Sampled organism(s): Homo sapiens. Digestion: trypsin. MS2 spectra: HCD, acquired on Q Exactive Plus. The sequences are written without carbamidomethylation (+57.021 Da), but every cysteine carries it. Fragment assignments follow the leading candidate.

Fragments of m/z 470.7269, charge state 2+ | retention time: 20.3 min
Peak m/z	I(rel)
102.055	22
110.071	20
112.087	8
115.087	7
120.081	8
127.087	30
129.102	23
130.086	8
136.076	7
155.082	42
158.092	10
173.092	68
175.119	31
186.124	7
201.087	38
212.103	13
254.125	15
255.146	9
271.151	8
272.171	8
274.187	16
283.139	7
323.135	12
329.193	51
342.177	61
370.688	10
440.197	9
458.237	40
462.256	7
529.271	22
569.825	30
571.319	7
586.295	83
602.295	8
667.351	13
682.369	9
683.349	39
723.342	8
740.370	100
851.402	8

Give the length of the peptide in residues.
Peptide length = 10 residues.

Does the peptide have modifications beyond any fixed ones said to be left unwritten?
Modifications to report: none.

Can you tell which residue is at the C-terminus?
Arginine, i.e. R.

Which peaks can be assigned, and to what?
175.12 [y1 +R] | 272.17 [y2 +P] | 329.19 [y3 +G] | 458.24 [y4 +E] | 529.27 [y5 +A] | 586.30 [y6 +G] | 683.35 [y7 +P] | 342.18 [y7 2+] | 740.37 [y8 +G] | 370.69 [y8 2+] | 201.09 [b2 +AE] | 158.09 [y1-NH3] | 255.15 [y2-NH3] | 723.34 [y8-NH3] | 851.40 [y9-H2O] | 173.09 [a2] | 127.09 [int(GP-CO)] | 155.08 [int(GP)] | 212.10 [int(GPG)] | 283.14 [int(GPGA)] | 102.06 [E immonium] | 112.09 [R-NH3 immonium]

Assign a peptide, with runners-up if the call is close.
1) AEGPGAEGPR - 0.99

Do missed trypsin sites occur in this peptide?
No, none.

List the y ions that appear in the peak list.
y1, y2, y3, y4, y5, y6, y7 and y8.

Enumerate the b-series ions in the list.
b2.

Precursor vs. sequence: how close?
The m/z calculates to 470.7278, so the error is -1.9 ppm.